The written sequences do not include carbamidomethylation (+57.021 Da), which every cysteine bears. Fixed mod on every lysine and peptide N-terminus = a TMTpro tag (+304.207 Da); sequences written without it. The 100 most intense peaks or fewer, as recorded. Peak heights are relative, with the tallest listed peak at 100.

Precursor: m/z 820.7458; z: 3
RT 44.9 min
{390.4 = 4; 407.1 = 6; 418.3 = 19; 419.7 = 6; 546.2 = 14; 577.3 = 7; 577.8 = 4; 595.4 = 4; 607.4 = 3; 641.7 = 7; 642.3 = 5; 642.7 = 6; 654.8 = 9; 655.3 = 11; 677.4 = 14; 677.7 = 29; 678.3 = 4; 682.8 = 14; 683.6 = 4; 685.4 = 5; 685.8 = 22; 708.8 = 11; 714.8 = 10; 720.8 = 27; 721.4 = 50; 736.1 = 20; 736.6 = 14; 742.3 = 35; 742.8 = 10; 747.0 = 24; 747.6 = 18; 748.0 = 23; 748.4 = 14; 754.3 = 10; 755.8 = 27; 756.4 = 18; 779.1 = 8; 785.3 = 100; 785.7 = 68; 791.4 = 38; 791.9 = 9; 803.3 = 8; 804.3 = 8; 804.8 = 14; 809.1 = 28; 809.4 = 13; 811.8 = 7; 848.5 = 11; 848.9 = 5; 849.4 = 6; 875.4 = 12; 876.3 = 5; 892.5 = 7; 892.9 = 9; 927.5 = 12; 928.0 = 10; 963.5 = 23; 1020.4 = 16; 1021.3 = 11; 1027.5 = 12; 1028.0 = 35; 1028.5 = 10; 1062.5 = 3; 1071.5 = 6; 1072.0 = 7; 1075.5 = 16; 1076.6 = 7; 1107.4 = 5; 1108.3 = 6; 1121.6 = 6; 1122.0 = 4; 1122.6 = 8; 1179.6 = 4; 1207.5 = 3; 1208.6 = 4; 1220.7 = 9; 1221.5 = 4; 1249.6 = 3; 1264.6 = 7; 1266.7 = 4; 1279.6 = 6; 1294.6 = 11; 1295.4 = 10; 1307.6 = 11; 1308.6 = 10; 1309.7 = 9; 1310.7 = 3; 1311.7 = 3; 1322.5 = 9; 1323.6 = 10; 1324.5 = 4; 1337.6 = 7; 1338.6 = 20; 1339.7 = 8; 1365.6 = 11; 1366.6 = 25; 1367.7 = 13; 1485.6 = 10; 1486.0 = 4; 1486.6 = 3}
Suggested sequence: KTDEAEASPSASAAESTEA
Match confidence: 90%
Formula: C89[13C]14H168N22[15N]4O42
Error: -0.2 ppm
Share of listed intensity explained: 17%
Backbone bonds with an ion: 8 of 18
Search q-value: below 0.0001
Source protein: Small ribosomal subunit protein bS16 (rpsP, A0A291QH74)
Protein positions: 131-149
Organism: Streptomyces formicae
What each peak is: y4 (407.1) | y6 (607.4) | y11 (1020.4) | y12 (1107.4) | y14 (1307.6) | b5^2 (577.3) | b7^2 (677.4) | b8^2 (721.4) | b11^2 (848.5) | b13^2 (927.5) | b14^2 (963.5) | b15^2 (1028.0) | b17^2 (1121.6) | y11+i (1021.3) | y14+i (1308.6)

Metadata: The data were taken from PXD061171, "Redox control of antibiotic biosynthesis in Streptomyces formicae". Taxon: Streptomyces formicae. Experimental condition: material: whole-cell biomass; medium: SFM agar; time: 5 days growth. The sample was digested using trypsin. Peptides were fragmented with CID and the spectra were recorded on Orbitrap Eclipse. Fragment masses are of low resolution, good to about 0.5 m/z.